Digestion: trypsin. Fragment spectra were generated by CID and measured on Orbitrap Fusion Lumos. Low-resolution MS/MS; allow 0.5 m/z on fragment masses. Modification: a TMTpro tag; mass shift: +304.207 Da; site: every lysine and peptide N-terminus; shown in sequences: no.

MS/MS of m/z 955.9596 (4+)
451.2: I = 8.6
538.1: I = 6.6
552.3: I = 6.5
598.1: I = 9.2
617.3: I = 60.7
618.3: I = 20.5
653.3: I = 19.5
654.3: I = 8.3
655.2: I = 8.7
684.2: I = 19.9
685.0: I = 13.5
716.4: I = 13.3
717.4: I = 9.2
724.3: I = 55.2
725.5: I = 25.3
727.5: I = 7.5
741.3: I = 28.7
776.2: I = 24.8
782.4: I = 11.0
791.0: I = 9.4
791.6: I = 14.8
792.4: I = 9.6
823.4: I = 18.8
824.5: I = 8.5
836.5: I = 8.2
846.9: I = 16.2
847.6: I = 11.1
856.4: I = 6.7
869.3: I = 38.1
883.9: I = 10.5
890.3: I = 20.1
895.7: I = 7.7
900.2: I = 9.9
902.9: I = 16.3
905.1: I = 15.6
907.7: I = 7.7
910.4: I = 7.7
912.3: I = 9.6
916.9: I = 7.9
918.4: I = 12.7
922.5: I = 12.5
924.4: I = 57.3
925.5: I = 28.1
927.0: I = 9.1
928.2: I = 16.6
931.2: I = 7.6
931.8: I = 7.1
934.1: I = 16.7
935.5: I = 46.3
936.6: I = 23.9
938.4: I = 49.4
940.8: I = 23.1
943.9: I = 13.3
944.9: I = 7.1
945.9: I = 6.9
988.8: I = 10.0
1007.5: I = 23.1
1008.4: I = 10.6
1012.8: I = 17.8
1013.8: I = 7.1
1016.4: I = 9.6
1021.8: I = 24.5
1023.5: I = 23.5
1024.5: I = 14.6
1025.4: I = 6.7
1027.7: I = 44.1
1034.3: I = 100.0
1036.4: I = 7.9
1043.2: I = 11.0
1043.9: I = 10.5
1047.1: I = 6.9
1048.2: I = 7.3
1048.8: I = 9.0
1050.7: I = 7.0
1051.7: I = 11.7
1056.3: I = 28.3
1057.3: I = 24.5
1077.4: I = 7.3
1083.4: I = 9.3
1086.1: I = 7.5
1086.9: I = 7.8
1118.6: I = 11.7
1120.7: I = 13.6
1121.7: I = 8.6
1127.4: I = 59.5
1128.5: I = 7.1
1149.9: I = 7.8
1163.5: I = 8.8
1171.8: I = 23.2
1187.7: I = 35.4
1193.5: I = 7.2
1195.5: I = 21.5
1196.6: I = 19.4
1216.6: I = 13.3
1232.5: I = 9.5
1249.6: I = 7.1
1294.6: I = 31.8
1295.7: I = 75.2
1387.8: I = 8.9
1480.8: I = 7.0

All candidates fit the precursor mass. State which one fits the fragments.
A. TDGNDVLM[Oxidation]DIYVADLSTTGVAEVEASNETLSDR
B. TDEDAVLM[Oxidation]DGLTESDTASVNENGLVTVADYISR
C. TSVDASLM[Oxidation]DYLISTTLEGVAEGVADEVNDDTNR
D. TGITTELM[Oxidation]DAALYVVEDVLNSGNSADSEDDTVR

Answer: B
Matched b and y ions: 4 for A, 17 for B, 4 for C and 3 for D.

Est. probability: 99%
Peak identities: {"538.1": "y4", "653.3": "y5", "654.3": "y5 13C", "724.3": "y6", "725.5": "y6 13C", "823.4": "y7", "824.5": "y7 13C", "836.5": "b5", "869.3": "y16++", "924.4": "y8", "925.5": "y8 13C", "935.5": "b6", "936.6": "b6 13C", "1007.5": "b16++", "1023.5": "y9", "1024.5": "y9 13C", "1043.2": "b17++", "1047.1": "y20-H2O++", "1056.3": "y20++", "1077.4": "b18-H2O++", "1118.6": "y10-H2O", "1120.7": "y21++", "1195.5": "b8", "1196.6": "b8 13C", "1480.8": "b11"}